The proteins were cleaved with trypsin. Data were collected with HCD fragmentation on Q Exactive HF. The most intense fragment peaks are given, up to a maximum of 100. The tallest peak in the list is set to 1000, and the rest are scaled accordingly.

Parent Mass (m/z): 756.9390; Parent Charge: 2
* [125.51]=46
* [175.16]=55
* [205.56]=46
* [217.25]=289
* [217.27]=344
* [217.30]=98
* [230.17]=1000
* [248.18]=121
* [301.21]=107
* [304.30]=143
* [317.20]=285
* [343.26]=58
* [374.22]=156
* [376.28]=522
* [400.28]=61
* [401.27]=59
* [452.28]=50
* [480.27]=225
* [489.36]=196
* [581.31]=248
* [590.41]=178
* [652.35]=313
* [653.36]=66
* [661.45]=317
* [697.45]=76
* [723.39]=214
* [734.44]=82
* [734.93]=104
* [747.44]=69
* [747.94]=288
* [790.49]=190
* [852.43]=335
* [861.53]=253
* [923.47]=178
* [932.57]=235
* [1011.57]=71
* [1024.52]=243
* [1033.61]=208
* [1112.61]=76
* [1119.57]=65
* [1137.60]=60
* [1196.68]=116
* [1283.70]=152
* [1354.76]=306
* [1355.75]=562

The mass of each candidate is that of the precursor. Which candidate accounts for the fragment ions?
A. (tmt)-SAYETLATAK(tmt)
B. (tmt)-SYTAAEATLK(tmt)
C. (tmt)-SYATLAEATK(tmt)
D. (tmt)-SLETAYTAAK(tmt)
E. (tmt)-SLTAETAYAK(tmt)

Answer: B

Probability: 99%
Peaks accounted for:
230.17	intact tag
317.20	b1
376.28	y1
480.27	b2
489.36	y2
581.31	b3
590.41	y3
652.35	b4
661.45	y4
723.39	b5
747.94	p-H2O++
790.49	y5
852.43	b6
861.53	y6
923.47	b7
932.57	y7
1024.52	b8
1033.61	y8
1119.57	b9-H2O
1137.60	b9
1196.68	y9